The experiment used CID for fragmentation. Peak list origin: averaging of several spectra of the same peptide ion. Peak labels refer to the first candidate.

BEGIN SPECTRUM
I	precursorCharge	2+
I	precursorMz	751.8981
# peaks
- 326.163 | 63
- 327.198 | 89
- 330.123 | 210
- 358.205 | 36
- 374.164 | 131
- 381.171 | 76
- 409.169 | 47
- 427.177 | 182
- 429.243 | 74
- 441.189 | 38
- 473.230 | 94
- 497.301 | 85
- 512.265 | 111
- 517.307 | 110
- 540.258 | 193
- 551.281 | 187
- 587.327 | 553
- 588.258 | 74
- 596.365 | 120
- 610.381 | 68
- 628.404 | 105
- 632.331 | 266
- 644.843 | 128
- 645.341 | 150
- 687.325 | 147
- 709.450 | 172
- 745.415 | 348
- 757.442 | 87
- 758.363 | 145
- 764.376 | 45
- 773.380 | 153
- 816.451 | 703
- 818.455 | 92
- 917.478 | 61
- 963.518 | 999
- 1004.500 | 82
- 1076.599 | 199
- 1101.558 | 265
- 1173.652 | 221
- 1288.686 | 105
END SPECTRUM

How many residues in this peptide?
The peptide is 13 residues long.

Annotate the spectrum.
517.307 y(4)
632.331 y(5)
745.415 y(6)
816.451 y(7)
963.518 y(8)
1076.599 y(9)
1173.652 y(10)
587.327 y(10)^2
1288.686 y(11)
644.843 y(11)^2
330.123 b(3)
427.177 b(4)
540.258 b(5)
687.325 b(6)
758.363 b(7)
409.169 b(4)-H2O
512.265 a(5)
326.163 internal-DPI
358.205 internal-PIF
429.243 internal-PIFA
441.189 internal-DDPI
473.230 internal-DPIF
645.341 y(11)^2 iso1

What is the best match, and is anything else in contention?
VDDPIFAIDWALK
Probability: 0.99